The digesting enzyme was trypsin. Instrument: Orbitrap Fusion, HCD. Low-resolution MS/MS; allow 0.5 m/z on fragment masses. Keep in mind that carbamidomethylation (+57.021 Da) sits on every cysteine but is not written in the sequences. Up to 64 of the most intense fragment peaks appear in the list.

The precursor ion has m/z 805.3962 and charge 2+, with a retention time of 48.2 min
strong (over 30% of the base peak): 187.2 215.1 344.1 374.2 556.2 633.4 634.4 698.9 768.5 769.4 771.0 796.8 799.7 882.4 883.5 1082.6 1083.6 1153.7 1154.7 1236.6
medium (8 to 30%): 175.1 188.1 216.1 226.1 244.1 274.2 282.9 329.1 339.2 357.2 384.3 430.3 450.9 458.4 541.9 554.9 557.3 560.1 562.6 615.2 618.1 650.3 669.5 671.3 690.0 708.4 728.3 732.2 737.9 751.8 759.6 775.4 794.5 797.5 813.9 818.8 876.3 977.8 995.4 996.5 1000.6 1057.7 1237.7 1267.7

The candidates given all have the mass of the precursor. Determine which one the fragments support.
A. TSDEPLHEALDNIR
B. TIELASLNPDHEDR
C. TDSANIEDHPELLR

B - TIELASLNPDHEDR. Matching b and y ions: 1 for A, 14 for B and 2 for C.

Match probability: 0.99
Fragment matches: 175.1 (y1), 556.2 (y4), 671.3 (y5), 768.5 (y6), 882.4 (y7), 995.4 (y8), 1082.6 (y9), 541.9 (y9²⁺), 1153.7 (y10), 215.1 (b2), 344.1 (b3), 615.2 (b6), 728.3 (b7), 187.2 (a2), 796.8 (prec-H2O²⁺)